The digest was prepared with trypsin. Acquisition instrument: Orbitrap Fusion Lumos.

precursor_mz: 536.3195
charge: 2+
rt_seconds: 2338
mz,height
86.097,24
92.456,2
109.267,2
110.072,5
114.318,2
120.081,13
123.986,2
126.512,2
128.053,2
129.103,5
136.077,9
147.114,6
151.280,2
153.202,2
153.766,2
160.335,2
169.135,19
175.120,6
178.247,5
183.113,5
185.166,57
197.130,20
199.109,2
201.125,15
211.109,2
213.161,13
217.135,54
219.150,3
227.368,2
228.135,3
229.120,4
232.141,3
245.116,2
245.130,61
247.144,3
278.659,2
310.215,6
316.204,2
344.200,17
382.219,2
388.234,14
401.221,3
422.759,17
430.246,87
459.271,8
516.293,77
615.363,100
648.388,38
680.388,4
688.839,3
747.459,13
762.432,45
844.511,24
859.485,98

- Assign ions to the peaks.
  86.097 (imm. L/I), 120.081 (imm. F), 175.120 (y1), 185.166 (a2), 213.161 (b2), 217.135 (int PF-CO), 219.150 (int FV-CO), 228.135 (int VGA), 232.141 (y2), 245.130 (int PF), 247.144 (int FV), 310.215 (b3), 344.200 (int PFV), 388.234 (y4), 401.221 (int PFVG), 430.246 (y9 2+), 459.271 (y5), 516.293 (y6), 615.363 (y7), 762.432 (y8), 859.485 (y9)

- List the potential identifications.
  VIPFVGAGVGR
Reliability: secure, 99%

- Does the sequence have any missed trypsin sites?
  Zero missed sites.

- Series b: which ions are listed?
  b2 and b3.

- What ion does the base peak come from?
  m/z 615.363 is identified as y7, representing the last 7 residues (VGAGVGR), charge 1+.

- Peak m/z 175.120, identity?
  The m/z 175.120 peak is y1, meaning the last residue (R), charge 1+.